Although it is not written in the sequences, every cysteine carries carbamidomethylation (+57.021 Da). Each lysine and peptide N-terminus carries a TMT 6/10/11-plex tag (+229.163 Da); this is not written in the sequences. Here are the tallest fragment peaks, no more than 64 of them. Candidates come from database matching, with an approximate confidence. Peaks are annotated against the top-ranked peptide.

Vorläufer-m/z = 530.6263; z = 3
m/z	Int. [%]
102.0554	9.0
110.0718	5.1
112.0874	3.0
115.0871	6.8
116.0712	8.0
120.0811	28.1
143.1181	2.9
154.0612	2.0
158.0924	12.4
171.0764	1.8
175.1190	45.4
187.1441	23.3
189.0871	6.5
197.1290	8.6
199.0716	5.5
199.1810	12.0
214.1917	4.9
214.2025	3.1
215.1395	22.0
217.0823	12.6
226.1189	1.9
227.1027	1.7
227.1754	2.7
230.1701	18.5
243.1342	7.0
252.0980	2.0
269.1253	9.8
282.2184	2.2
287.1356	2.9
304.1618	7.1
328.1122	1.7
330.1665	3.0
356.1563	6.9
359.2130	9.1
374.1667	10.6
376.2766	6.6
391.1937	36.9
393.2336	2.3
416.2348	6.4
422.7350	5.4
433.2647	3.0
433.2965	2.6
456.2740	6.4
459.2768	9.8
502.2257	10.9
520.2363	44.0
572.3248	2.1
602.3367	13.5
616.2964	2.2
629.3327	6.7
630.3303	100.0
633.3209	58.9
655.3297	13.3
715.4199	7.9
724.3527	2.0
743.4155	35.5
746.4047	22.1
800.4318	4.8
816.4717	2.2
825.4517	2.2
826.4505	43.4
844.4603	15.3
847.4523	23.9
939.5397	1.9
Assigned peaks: 175.1190: y1+ +R, 304.1618: y2+ +E, 391.1937: y3+ +S, 520.2363: y4+ +E, 633.3209: y5+ +L, 746.4047: y6+ +L, 847.4523: y7+ +T, 359.2130: b1+ +E, 416.2348: b2+ +G, 630.3303: b4+ +DV, 743.4155: b5+ +L, 844.4603: b6+ +T, 158.0924: y1-NH3+, 287.1356: y2-NH3+, 374.1667: y3-NH3+, 502.2257: y4-H2O+, 616.2964: y5-NH3+, 826.4505: b6-H2O+, 939.5397: b7-H2O+, 602.3367: a4+, 715.4199: a5+, 816.4717: a6+, 187.1441: internal LT-CO, 189.0871: internal ES-CO, 197.1290: internal LT-H2O, 199.0716: internal ES-H2O, 199.1810: internal LL-CO, 215.1395: internal LT, 217.0823: internal ES, 227.1754: internal LL, 243.1342: internal LE, 330.1665: internal LES, 102.0554: E immonium, 112.0874: R-NH3 immonium, 230.1701: intact tag
What it could be:
  EGDVLTLLESER [99%]
Modifications: only the fixed ones
Theoretical neutral mass: 1588.8511 Da
Bonds covered: 10 of 11
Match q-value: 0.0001
Protein match: Small ribosomal subunit protein eS28 (Rps28, P62858)
Residues: 52-63
Species: Mus musculus

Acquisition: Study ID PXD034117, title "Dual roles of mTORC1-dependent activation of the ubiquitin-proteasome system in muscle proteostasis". The sample was taken from Mus musculus. Experimental condition: material: skeletal muscle. The sample was digested using trypsin. Data acquired on Q Exactive HF.